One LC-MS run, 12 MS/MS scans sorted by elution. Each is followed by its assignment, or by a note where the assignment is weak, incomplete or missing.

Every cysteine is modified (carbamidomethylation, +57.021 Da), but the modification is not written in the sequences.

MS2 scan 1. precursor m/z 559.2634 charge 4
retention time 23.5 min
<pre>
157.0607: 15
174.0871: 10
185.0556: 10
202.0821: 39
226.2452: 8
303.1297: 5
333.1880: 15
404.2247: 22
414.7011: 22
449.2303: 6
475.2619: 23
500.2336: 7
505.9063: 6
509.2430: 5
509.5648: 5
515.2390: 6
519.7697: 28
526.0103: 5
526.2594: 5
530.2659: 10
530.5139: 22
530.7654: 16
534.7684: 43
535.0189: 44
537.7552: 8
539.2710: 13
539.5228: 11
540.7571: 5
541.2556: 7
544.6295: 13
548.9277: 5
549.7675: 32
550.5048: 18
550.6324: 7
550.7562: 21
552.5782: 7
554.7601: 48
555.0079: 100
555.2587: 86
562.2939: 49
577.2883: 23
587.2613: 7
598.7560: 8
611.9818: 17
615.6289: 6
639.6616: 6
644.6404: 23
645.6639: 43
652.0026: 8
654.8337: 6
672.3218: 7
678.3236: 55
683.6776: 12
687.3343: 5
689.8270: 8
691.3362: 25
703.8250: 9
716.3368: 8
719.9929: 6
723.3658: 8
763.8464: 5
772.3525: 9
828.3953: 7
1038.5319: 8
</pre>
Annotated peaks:
mz,ion
333.1880,y3 +TGR
404.2247,y4 +A
475.2619,y5 +A
562.2939,y6 +S
691.3362,y7 +E
828.3953,y8 +H
414.7011,y8^2+
1038.5319,y10 +PI
519.7697,y10^2+
550.6324,y15^3+
644.6404,y17^3+ +S[+79.9663]D
678.3236,y18^3+ +T
716.3368,y19^3+ +N
202.0821,b2 +SN
303.1297,b3 +T
598.7560,b10^2+
703.8250,b12^2+ +PI
772.3525,b13^2+ +H
515.2390,b13^3+
587.2613,b15^3+ +ES
185.0556,b2-NH3
549.7675,b10-H3PO4^2+
654.8337,b12-H3PO4^2+
723.3658,b13-H3PO4^2+
763.8464,b13-NH3^2+
174.0871,a2
534.7684,parent-H3PO4^4+
554.7601,parent-H2O^4+
555.0079,parent-NH3^4+
535.0189,parent-H3PO4^4+ M+1
555.2587,parent-NH3^4+ M+1
Suggested sequence: SNTS[+79.9663]DTRPRTPIHESAATGR
Probability: 60%
Other candidates: SNTSDTRPRT[+79.9663]PIHESAATGR, 20%; SNTSDT[+79.9663]RPRTPIHESAATGR, 15%

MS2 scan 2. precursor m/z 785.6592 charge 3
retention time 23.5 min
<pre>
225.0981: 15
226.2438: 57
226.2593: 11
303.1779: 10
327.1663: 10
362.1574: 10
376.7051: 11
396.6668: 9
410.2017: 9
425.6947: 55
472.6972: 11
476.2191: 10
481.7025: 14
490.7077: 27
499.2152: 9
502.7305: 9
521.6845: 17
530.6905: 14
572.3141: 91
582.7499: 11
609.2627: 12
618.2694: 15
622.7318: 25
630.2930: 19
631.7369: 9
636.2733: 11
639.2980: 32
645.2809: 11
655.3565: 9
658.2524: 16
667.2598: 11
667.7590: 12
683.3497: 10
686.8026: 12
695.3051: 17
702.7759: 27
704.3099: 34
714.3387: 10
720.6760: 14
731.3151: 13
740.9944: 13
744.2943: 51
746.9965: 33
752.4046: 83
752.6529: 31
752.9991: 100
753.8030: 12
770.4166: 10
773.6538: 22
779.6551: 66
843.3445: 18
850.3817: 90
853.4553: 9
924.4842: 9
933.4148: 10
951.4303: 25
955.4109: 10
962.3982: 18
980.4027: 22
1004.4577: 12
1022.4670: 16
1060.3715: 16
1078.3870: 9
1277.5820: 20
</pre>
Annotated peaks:
mz,ion
303.1779,y3 +GAR
572.3141,y6 +PTA
850.3817,y8 +PT[+79.9663]
425.6947,y8^2+
951.4303,y9 +T
476.2191,y9^2+
1022.4670,y10 +A
1277.5820,y13 +PSA
639.2980,y13^2+
225.0981,b2 +HS
362.1574,b3 +H
499.2152,b4 +H
636.2733,b5 +H
1078.3870,b9
631.7369,b11^2+ +PS
667.2598,b12^2+ +A
702.7759,b13^2+ +A
655.3565,y7-H3PO4
752.4046,y8-H3PO4
376.7051,y8-H3PO4^2+
853.4553,y9-H3PO4
933.4148,y9-H2O
924.4842,y10-H3PO4
1004.4577,y10-H2O
502.7305,y10-H2O^2+
630.2930,y13-H2O^2+
618.2694,b5-H2O
396.6668,b7-H3PO4^2+
980.4027,b9-H3PO4
1060.3715,b9-H2O
490.7077,b9-H3PO4^2+
530.6905,b9-H2O^2+
582.7499,b11-H3PO4^2+
622.7318,b11-H2O^2+
658.2524,b12-H2O^2+
704.3099,b14-H3PO4^2+
744.2943,b14-H2O^2+
843.3445,b16-H3PO4^2+
752.9991,parent-H3PO4^3+
779.6551,parent-H2O^3+
327.1663,int PSAA
667.7590,b12^2+ M+1
Suggested sequence: HSHHHS[+79.9663]SSTPSAATPT[+79.9663]PTAGAR
Probability: 55%
Other candidates: HSHHHSS[+79.9663]STPSAATPT[+79.9663]PTAGAR, 40%

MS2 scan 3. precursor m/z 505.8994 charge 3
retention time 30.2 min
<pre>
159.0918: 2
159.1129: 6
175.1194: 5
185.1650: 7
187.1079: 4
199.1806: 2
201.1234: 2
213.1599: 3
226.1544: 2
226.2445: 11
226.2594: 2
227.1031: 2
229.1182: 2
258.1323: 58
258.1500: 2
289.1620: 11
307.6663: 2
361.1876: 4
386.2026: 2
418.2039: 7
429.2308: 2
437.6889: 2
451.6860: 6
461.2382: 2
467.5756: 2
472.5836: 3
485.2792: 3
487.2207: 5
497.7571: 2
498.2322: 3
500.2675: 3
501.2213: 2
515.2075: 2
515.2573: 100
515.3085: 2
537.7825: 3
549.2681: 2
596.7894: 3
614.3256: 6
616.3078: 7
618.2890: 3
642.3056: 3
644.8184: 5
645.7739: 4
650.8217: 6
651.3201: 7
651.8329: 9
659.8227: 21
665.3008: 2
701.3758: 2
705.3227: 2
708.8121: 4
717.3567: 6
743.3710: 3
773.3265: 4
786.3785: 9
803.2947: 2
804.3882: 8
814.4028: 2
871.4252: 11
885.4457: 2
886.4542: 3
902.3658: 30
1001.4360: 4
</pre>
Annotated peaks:
mz,ion
175.1194,y1 +R
289.1620,y2 +N
418.2039,y3 +E
515.2573,y4 +P
258.1323,y4^2+
614.3256,y5 +V
307.6663,y5^2+
743.3710,y6 +E
814.4028,y7 +A
871.4252,y8 +G
500.2675,y9^2+ +K
665.3008,y11^2+ +S[+79.9663]Y
708.8121,y12^2+ +S
187.1079,b2 +VS
773.3265,b7
902.3658,b8 +E
451.6860,b8^2+
1001.4360,b9 +V
501.2213,b9^2+
498.2322,y4-NH3
616.3078,y11-H3PO4^2+
659.8227,y12-H3PO4^2+
804.3882,b8-H3PO4
159.1129,a2
201.1234,int EV-CO
227.1031,int PE
229.1182,int EV
386.2026,int KGAE
Suggested sequence: VSS[+79.9663]YKGAEVPENR
Probability: 99%
Matched intensity: 71%
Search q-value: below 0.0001

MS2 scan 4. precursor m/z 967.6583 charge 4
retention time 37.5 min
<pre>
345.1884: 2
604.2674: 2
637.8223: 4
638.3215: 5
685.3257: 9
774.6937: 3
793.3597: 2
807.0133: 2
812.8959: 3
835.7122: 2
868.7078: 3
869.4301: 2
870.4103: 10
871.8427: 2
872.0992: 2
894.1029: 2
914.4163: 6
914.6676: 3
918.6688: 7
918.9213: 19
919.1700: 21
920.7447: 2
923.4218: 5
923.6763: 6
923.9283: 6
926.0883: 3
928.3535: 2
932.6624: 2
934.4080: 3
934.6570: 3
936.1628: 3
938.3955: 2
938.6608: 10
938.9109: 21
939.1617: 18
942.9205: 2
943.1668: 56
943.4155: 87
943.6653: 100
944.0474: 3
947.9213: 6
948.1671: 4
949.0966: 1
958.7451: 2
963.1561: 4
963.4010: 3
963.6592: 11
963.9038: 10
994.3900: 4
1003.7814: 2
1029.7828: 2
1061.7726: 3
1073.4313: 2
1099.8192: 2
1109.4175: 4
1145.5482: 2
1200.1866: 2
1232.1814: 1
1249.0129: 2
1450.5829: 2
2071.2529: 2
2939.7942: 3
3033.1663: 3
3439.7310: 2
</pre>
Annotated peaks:
mz,ion
604.2674,y5
994.3900,y8 +CTE
1109.4175,y9 +D
1450.5829,y13
1073.4313,y19^2+
1061.7726,y29^3+
345.1884,b3 +STR
685.3257,b6 +PQD
637.8223,b12^2+
958.7451,b27^3+
812.8959,b16-H3PO4^2+
943.1668,parent-H3PO4^4+
963.1561,parent-H2O^4+
963.4010,parent-NH3^4+
638.3215,b12^2+ M+1
943.4155,parent-H3PO4^4+ M+1
943.6653,parent-H3PO4^4+ M+2
963.6592,parent-NH3^4+ M+1
963.9038,parent-NH3^4+ M+2
Suggested sequence: STRPQDAGPHARPPSS[+79.9663]SGRS[+79.9663]VEGQGVDCTEEANDR
Probability: 20%
Other candidates: STRPQDAGPHARPPSS[+79.9663]S[+79.9663]GRSVEGQGVDCTEEANDR, 15%; STRPQDAGPHARPPS[+79.9663]SSGRS[+79.9663]VEGQGVDCTEEANDR, 10%; STRPQDAGPHARPPS[+79.9663]SS[+79.9663]GRSVEGQGVDCTEEANDR, 10%; something else, 45%

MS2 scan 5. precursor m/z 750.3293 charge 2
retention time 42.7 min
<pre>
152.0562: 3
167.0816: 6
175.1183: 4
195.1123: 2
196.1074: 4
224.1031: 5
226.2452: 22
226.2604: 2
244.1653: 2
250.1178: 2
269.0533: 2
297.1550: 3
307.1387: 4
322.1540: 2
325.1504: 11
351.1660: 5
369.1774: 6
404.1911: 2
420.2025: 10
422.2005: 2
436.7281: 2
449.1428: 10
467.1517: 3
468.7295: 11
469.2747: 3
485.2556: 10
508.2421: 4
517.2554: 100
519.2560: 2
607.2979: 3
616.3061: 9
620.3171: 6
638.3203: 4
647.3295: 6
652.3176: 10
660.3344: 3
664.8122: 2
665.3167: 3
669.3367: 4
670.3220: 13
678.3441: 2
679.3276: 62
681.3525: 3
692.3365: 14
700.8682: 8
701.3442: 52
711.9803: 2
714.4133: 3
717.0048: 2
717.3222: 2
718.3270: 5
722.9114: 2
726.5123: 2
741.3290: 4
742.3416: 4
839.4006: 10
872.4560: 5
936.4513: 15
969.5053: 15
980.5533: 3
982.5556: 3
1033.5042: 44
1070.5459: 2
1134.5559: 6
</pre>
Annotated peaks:
mz,ion
175.1183,y1 +R
322.1540,y2 +M[+15.9949]
742.3416,y5 +PHW
839.4006,y6 +P
420.2025,y6^2+
936.4513,y7 +P
468.7295,y7^2+
1033.5042,y8 +P
517.2554,y8^2+
1134.5559,y9 +T
616.3061,y10^2+ +P
269.0533,b2 +TS[+79.9663]
467.1517,b4 +PT
678.3441,y5-CH4SO
872.4560,y7-CH4SO
436.7281,y7-CH4SO^2+
969.5053,y8-CH4SO
485.2556,y8-CH4SO^2+
607.2979,y10-H2O^2+
369.1774,b4-H3PO4
449.1428,b4-H2O
660.3344,b7-H3PO4
701.3442,parent-H3PO4^2+
718.3270,parent-CH4SO^2+
741.3290,parent-H2O^2+
195.1123,int PP
Suggested sequence: TS[+79.9663]PTPPPPHWM[+15.9949]R
Probability: 75%
Other candidates: T[+79.9663]SPTPPPPHWM[+15.9949]R, 25%

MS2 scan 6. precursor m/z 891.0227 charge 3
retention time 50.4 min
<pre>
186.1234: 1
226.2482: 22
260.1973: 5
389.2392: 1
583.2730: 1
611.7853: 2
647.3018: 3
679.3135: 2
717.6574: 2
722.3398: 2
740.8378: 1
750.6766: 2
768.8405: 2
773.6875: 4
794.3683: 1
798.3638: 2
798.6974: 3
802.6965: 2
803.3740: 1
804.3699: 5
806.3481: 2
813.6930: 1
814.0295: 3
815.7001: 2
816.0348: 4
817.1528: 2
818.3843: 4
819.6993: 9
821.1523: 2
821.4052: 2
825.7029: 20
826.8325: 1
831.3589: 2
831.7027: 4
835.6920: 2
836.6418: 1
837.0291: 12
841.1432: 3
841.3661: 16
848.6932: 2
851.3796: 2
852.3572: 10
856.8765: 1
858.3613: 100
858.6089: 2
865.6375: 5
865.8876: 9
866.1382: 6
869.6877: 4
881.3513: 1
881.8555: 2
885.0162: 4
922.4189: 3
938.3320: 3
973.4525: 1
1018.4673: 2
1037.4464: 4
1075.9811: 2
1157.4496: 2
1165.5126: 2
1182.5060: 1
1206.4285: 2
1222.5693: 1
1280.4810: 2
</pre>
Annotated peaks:
mz,ion
260.1973,y2 +LK
389.2392,y3 +E
722.3398,y6 +M[+15.9949]GE
851.3796,y7 +E
922.4189,y8 +A
1037.4464,y9 +D
583.2730,y10^2+ +K
1222.5693,y11 +G
611.7853,y11^2+
647.3018,y12^2+ +A
768.8405,y15^2+ +GGE
818.3843,y16^2+ +V
1018.4673,y19^2+ +RED
1075.9811,y20^2+ +D
750.6766,y21^3+ +V
1206.4285,b22^2+
973.4525,y9-CH4SO
938.3320,b8-H3PO4
1280.4810,b12-H3PO4
1157.4496,b22-H3PO4^2+
858.3613,parent-H3PO4^3+
869.6877,parent-CH4SO^3+
885.0162,parent-H2O^3+
186.1234,int GK
Suggested sequence: S[+79.9663]S[+79.9663]SVDREDVGGEAGKDAEM[+15.9949]GEELK
Probability: 45%
Other candidates: S[+79.9663]SS[+79.9663]VDREDVGGEAGKDAEM[+15.9949]GEELK, 30%; SS[+79.9663]S[+79.9663]VDREDVGGEAGKDAEM[+15.9949]GEELK, 25%

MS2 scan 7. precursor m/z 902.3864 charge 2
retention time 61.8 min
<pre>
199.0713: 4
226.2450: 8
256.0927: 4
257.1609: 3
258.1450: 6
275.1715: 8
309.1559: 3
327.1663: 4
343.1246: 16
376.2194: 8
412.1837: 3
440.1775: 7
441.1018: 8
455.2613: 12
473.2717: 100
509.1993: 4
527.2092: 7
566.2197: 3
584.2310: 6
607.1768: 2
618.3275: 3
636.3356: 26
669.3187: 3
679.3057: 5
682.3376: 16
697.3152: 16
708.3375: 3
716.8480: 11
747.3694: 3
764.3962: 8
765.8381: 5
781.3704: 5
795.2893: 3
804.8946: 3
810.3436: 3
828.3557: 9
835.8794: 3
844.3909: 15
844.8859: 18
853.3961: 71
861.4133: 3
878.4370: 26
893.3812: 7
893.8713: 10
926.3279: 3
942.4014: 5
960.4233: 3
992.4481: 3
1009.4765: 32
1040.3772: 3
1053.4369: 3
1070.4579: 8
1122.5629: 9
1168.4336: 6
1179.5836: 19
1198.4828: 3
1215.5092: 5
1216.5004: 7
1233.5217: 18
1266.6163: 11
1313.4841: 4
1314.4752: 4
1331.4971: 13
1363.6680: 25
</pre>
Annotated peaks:
mz,ion
275.1715,y2 +QK
376.2194,y3 +T
473.2717,y4 +P
636.3356,y5 +Y
764.3962,y6 +Q
878.4370,y7 +N
1009.4765,y8 +M
1122.5629,y9 +L
1179.5836,y10 +G
1266.6163,y11 +S
1363.6680,y12 +P
682.3376,y12^2+
765.8381,y13^2+ +S[+79.9663]
441.1018,b4
795.2893,b8
926.3279,b9 +M
1040.3772,b10 +N
1168.4336,b11 +Q
1331.4971,b12 +Y
257.1609,y2-H2O
258.1450,y2-NH3
455.2613,y4-H2O
618.3275,y5-H2O
747.3694,y6-NH3
861.4133,y7-NH3
992.4481,y8-NH3
716.8480,y13-H3PO4^2+
781.3704,y14-H3PO4^2+
256.0927,b3-H2O
343.1246,b4-H3PO4
440.1775,b5-H3PO4
527.2092,b6-H3PO4
607.1768,b6-H2O
584.2310,b7-H3PO4
697.3152,b8-H3PO4
828.3557,b9-H3PO4
942.4014,b10-H3PO4
1070.4579,b11-H3PO4
1233.5217,b12-H3PO4
1313.4841,b12-H2O
1314.4752,b12-NH3
853.3961,parent-H3PO4^2+
893.3812,parent-H2O^2+
893.8713,parent-NH3^2+
309.1559,int PTQ-H2O
327.1663,int PTQ
Suggested sequence: SGES[+79.9663]PSGLMNQYPTQK
Probability: 99%
Matched intensity: 86%
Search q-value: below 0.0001

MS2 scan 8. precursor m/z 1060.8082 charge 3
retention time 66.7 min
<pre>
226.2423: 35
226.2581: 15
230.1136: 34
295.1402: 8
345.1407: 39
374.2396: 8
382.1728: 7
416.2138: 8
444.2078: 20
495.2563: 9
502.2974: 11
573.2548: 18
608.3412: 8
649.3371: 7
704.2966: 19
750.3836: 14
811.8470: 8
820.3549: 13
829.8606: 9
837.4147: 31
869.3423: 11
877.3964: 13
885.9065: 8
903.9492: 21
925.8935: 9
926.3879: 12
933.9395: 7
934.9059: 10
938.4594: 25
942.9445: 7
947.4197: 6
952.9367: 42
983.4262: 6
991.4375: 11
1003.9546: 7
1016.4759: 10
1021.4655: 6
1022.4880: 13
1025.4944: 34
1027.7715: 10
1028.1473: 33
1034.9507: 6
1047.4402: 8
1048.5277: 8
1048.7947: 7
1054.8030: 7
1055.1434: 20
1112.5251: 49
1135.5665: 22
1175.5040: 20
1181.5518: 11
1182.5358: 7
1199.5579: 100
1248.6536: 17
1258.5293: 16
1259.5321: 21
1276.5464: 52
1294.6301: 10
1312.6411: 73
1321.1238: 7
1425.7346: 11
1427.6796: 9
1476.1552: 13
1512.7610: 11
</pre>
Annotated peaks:
mz,ion
374.2396,y3 +NLK
502.2974,y4 +Q
649.3371,y5 +M[+15.9949]
750.3836,y6 +T
837.4147,y7 +S
938.4594,y8 +T
1025.4944,y9 +S
1112.5251,y10 +S
1199.5579,y11 +S
1312.6411,y12 +I
1425.7346,y13 +I
1512.7610,y14 +S
952.9367,y17^2+ +PS[+79.9663]Q
1476.1552,y26^2+
230.1136,b2 +TQ
345.1407,b3 +D
444.2078,b4 +V
573.2548,b5 +E
704.2966,b6 +M
947.4197,b8 +KD
1175.5040,b10 +NN
1276.5464,b11 +T
991.4375,b17^2+
1034.9507,b18^2+ +S
1048.5277,y10-CH4SO
1135.5665,y11-CH4SO
1181.5518,y11-H2O
1182.5358,y11-NH3
1294.6301,y12-H2O
903.9492,y17-H3PO4^2+
1258.5293,b11-H2O
1259.5321,b11-NH3
869.3423,b15-H2O^2+
885.9065,b16-H3PO4^2+
925.8935,b16-H2O^2+
926.3879,b16-NH3^2+
416.2138,a4
1028.1473,parent-H3PO4^3+
1054.8030,parent-H2O^3+
1055.1434,parent-NH3^3+
Suggested sequence: TQDVEMKDNNTPS[+79.9663]QSIISSSTSTM[+15.9949]QNLK
Probability: 90%
Other candidates: TQDVEMKDNNTPSQS[+79.9663]IISSSTSTM[+15.9949]QNLK, 10%
Matched intensity: 78%
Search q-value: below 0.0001

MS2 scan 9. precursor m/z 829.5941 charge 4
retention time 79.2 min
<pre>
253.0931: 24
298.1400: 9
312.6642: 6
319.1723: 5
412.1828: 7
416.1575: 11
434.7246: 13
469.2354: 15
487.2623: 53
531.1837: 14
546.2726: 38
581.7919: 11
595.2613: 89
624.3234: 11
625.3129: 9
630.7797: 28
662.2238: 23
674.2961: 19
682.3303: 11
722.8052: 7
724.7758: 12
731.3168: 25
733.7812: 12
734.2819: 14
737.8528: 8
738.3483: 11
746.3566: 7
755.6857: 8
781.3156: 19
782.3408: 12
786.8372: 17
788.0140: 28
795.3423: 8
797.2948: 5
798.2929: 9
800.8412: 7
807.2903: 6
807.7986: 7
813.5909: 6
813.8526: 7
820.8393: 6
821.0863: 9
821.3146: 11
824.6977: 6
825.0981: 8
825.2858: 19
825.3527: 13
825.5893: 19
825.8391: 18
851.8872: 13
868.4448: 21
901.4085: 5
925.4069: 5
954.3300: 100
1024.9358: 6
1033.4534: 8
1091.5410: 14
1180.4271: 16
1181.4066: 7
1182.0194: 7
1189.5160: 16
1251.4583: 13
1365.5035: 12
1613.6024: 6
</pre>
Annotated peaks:
mz,ion
319.1723,y3 +GSR
487.2623,y5 +PA
624.3234,y6 +H
312.6642,y6^2+
868.4448,y8 +PF
434.7246,y8^2+
1189.5160,y11 +PGS[+79.9663]
595.2613,y11^2+
630.7797,y12^2+ +A
674.2961,y13^2+ +S
731.3168,y14^2+ +N
795.3423,y15^2+ +Q
851.8872,y16^2+ +L
925.4069,y17^2+ +M[+15.9949]
788.0140,y22^3+
800.8412,y28^4+
253.0931,b2 +DH
416.1575,b3 +Y
531.1837,b4 +D
662.2238,b5 +M
825.2858,b6 +Y
954.3300,b7 +E
1180.4271,b9 +PE
1251.4583,b10 +A
1365.5035,b11 +N
733.7812,b12^2+ +T
1613.6024,b13 +M[+15.9949]
807.2903,b13^2+
469.2354,y9-H3PO4^2+
1091.5410,y11-H3PO4
546.2726,y11-H3PO4^2+
581.7919,y12-H3PO4^2+
625.3129,y13-H3PO4^2+
682.3303,y14-H3PO4^2+
722.8052,y14-NH3^2+
746.3566,y15-H3PO4^2+
786.8372,y15-NH3^2+
724.7758,b12-H2O^2+
798.2929,b13-H2O^2+
797.2948,a6
813.5909,parent-CH4SO^4+
825.0981,parent-H2O^4+
298.1400,int PEA
412.1828,int PEAN
734.2819,b12^2+ M+1
807.7986,b13^2+ M+1
825.3527,parent-H2O^4+ M+1
Suggested sequence: DHYDMYEPEANTM[+15.9949]LQNSAPGS[+79.9663]PFHPAGSR
Probability: 99%
Matched intensity: 83%
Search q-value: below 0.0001

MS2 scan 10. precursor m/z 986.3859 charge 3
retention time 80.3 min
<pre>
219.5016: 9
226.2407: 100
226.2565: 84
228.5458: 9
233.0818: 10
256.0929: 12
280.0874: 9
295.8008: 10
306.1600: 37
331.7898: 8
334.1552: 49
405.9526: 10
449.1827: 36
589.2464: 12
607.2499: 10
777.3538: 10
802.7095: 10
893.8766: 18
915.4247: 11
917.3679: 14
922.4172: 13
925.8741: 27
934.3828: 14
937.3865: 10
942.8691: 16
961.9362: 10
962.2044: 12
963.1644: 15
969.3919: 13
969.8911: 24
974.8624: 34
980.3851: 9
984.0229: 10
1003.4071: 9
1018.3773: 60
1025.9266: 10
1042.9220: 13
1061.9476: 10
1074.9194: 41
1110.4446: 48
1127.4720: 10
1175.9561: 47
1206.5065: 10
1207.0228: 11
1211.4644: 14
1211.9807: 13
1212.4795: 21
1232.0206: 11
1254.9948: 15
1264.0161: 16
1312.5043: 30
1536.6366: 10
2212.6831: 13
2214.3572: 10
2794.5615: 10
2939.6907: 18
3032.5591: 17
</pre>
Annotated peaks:
mz,ion
974.8624,y16^2+
1018.3773,y17^2+ +S
1074.9194,y18^2+ +L
1110.4446,y19^2+ +A
1175.9561,y20^2+ +M
1211.4644,y21^2+ +A
1254.9948,y22^2+ +S
1312.5043,y23^2+ +D
334.1552,b2 +FW
449.1827,b3 +D
607.2499,b5 +SA
922.4172,b8 +MAL
925.8741,y16-H3PO4^2+
969.3919,y17-H3PO4^2+
1025.9266,y18-H3PO4^2+
1042.9220,y18-CH4SO^2+
589.2464,b5-H2O
1003.4071,b18-NH3^2+
306.1600,a2
980.3851,parent-H2O^3+
969.8911,y17-H3PO4^2+ M+1
Suggested sequence: FWDSAMALSPNEDGDETRSEEES[+79.9663]M[+15.9949]K
Probability: 60%
Other candidates: FWDSAMALSPNEDGDETRS[+79.9663]EEESM[+15.9949]K, 20%; FWDSAMALSPNEDGDET[+79.9663]RSEEESM[+15.9949]K, 5%

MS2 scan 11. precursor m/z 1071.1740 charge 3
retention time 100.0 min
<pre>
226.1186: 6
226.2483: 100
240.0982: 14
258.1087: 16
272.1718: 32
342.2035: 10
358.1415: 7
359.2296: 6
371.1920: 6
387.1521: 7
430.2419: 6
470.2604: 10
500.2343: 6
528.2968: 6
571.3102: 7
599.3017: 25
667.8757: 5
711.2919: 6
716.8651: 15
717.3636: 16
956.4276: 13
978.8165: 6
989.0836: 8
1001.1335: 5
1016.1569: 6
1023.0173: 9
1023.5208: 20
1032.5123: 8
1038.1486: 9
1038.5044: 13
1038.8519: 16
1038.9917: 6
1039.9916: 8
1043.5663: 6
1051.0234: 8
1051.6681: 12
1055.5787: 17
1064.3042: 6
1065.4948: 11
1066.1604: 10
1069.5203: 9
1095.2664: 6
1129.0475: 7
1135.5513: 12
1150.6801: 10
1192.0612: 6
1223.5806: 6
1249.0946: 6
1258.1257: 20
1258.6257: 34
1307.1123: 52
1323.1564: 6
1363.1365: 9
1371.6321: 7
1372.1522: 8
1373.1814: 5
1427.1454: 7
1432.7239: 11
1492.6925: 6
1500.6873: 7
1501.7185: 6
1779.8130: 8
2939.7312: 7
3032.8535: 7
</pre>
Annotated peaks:
mz,ion
272.1718,y2 +PR
430.2419,y4 +GT
1055.5787,y10
528.2968,y10^2+
1432.7239,y13 +PLS[+79.9663]
716.8651,y13^2+
1307.1123,y24^2+
1371.6321,y25^2+ +E
1038.1486,y28^3+ +LEQ
342.2035,b3 +VLE
470.2604,b4 +Q
599.3017,b5 +E
956.4276,b8 +PEM
1069.5203,b9 +L
1779.8130,b16
667.8757,y13-H3PO4^2+
1501.7185,y14-H2O
1023.0173,y20-H3PO4^2+
1258.1257,y24-H3PO4^2+
1363.1365,y25-NH3^2+
1427.1454,y26-NH3^2+
571.3102,a5
1038.5044,parent-H3PO4^3+
1065.4948,parent-NH3^3+
358.1415,int PEM
371.1920,int LEQ
387.1521,int EQE
500.2343,int LEQE
717.3636,y13^2+ M+1
1023.5208,y20-H3PO4^2+ M+1
1258.6257,y24-H3PO4^2+ M+1
Suggested sequence: VLEQEPEMLPCHASASPLS[+79.9663]PQLSSLGTPR
Probability: 55%
Other candidates: VLEQEPEMLPCHASASPLSPQLS[+79.9663]SLGTPR, 20%; VLEQEPEMLPCHASASPLSPQLSS[+79.9663]LGTPR, 15%

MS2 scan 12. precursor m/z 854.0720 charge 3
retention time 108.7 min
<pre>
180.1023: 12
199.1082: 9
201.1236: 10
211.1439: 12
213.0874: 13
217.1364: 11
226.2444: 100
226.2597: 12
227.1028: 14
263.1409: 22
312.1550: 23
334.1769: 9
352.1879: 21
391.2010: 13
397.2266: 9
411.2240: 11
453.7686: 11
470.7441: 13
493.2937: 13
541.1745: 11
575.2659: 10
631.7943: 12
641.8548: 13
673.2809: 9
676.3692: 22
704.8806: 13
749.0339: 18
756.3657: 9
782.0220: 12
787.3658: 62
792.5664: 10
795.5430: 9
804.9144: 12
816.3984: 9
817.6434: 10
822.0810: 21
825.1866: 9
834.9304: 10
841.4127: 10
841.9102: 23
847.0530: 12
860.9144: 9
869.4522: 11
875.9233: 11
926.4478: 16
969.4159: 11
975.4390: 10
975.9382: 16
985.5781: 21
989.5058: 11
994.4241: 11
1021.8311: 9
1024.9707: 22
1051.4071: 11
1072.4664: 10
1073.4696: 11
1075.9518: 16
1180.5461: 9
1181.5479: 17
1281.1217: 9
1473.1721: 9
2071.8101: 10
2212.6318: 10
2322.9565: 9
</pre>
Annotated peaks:
mz,ion
1072.4664,y9
841.4127,y15^2+
975.4390,y17^2+ +TS[+79.9663]
1024.9707,y18^2+ +V
1180.5461,y21^2+ +PDV
787.3658,y21^3+
201.1236,b2 +SL
875.9233,y16-H3PO4^2+
926.4478,y17-H3PO4^2+
975.9382,y17^2+ M+1
1073.4696,y9 M+1
Suggested sequence: SLPDVVTS[+79.9663]PTQGLISVEEDNHSR
Probability: 90%
Matched intensity: 20%

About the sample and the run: The sample material stems from Arabidopsis thaliana. The study tracks how the Arabidopsis phosphoproteome responds to abscisic acid over time in shoots and roots. Two-week-old wild-type Col-0 seedlings were treated with 50 µM ABA for 0, 15, 30 and 90 min, with three independent biological replicates per condition. The proteins had been digested by trypsin. Instrument: Q Exactive; fragmentation: HCD.